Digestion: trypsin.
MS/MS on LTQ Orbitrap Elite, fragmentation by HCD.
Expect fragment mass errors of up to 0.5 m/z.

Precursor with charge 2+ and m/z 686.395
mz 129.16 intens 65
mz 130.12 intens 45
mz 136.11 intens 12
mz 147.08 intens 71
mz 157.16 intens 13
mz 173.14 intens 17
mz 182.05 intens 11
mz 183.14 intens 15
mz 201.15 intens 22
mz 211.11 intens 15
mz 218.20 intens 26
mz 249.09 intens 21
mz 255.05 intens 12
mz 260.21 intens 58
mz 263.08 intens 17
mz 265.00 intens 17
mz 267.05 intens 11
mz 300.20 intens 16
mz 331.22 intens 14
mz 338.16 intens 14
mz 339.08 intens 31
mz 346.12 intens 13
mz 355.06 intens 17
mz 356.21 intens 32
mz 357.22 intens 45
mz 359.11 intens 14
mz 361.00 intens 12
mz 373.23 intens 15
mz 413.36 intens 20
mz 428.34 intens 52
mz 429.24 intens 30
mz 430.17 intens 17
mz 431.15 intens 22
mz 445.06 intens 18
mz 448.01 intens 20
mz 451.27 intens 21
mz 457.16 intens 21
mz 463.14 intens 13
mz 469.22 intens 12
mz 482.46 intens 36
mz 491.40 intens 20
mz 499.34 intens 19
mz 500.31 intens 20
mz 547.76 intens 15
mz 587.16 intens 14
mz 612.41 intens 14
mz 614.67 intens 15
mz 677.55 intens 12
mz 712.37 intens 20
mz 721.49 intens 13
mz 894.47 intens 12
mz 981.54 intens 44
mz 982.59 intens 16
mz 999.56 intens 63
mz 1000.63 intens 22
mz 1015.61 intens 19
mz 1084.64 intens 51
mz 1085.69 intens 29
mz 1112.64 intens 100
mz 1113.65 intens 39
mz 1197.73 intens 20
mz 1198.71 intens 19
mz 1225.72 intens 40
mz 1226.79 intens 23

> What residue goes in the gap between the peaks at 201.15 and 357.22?
Delta = 156.07; match: arginine (R) (residue mass 156.10).

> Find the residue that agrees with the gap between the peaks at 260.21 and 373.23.
The observed gap, 113.02, agrees with the residue mass of leucine or isoleucine (L/I), 113.08.

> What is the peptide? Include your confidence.
SLRPEEISSIIK (0.99)

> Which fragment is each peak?
b10: 1112.64
y1: 147.08
y1-18: 129.16
b9: 999.56
y2: 260.21
b3: 357.22
b9-18: 981.54
b11: 1225.72
b10 isotope: 1113.65
b11 isotope: 1226.79
b9 isotope: 1000.63
b2: 201.15
a11: 1197.73
b6: 712.37
b7(2+): 413.36
y9: 1015.61
a2: 173.14
b9-18 isotope: 982.59
y3: 373.23
b2-18: 183.14
precursor-18(2+): 677.55
b8-18: 894.47

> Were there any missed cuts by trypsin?
No, none.

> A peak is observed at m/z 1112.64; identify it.
m/z 1112.64 represents b10, namely the first 10 residues (SLRPEEISSI), charge 1+.